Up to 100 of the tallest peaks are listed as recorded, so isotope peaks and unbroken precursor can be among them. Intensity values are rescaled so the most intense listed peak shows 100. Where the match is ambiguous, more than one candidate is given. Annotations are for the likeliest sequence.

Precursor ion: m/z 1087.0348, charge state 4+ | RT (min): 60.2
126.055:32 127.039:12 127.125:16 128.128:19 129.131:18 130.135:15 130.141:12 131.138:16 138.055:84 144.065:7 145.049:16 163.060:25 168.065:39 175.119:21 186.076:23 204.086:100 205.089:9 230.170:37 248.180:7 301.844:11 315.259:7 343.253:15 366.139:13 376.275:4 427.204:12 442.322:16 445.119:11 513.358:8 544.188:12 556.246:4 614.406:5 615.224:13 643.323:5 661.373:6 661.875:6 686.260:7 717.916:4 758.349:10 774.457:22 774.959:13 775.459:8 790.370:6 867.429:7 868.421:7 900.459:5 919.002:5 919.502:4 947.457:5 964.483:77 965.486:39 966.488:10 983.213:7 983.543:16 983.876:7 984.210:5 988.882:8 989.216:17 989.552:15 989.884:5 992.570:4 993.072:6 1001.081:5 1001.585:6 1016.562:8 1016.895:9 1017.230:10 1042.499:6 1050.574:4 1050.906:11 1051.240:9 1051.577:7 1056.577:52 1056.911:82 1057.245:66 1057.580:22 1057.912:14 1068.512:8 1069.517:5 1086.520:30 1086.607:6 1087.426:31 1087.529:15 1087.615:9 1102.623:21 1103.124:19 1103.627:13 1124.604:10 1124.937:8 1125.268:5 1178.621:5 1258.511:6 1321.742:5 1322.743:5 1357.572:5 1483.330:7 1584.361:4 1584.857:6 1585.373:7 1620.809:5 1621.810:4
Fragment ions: 175.119 y_1 +R, 427.204 y_3 +HD, 556.246 y_4 +E, 867.429 y_7 +PTI, 964.483 y_8 +P, 1321.742 y_9 +K(tmt), 661.373 y_9^2+, 717.916 y_10^2+ +L, 774.457 y_11^2+ +L, 919.002 y_14^2+ +SSD, 343.253 b_1 +(tmt)-L, 442.322 b_2 +V, 513.358 b_3 +A, 614.406 b_4 +T, 1001.081 b_15^2+, 947.457 y_8-17, 992.570 b_15-17^2+, 315.259 a_1, 138.055 ox HexNAc fragment, 144.065 ox HexNAc fragment, 168.065 ox HexNAc-2H2O, 186.076 ox HexNAc-H2O, 204.086 ox HexNAc, 366.139 ox HexHexNAc, 988.882 Y0^3+, 1056.577 Y1^3+, 1584.361 Y1^2+, 230.170 cleaved tag, 127.125 tag reporter, 128.128 tag reporter, 129.131 tag reporter, 130.135 tag reporter, 130.141 tag reporter, 131.138 tag reporter, 205.089 ox HexNAc M+1, 661.875 y_9^2+ M+1, 774.959 y_11^2+ M+1, 775.459 y_11^2+ M+2, 919.502 y_14^2+ M+1, 965.486 y_8 M+1, 966.488 y_8 M+2, 989.216 Y0^3+ M+1, 989.552 Y0^3+ M+2, 989.884 Y0^3+ M+3, 993.072 b_15-17^2+ M+1, 1001.585 b_15^2+ M+1, 1056.911 Y1^3+ M+1, 1057.245 Y1^3+ M+2, 1057.580 Y1^3+ M+3, 1322.743 y_9 M+1, 1584.857 Y1^2+ M+1
Sequence: (tmt)-LVATN(HexNAc2Hex6)GTELSSDLLK(tmt)PPTIEHDR isolated at M+2
P(correct): 90%
PTMs: a TMT 6/10/11-plex tag on the N-terminus, an N-glycan of composition HexNAc2Hex6 on N5 and a TMT 6/10/11-plex tag on K15
Theoretical neutral mass: 4342.1090 Da

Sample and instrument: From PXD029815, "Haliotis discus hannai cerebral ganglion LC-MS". Biological source: Haliotis discus hannai. Ganglia lysed in urea/SDS buffer, trypsin digested, desalted, TMT 10-plex labelled, high-pH C18 fractionated into 10 fractions; EASY-nLC 1200 with Q Exactive HF-X, positive DDA, top-40 HCD. Digestion was done with trypsin. The method of fragmentation was HCD.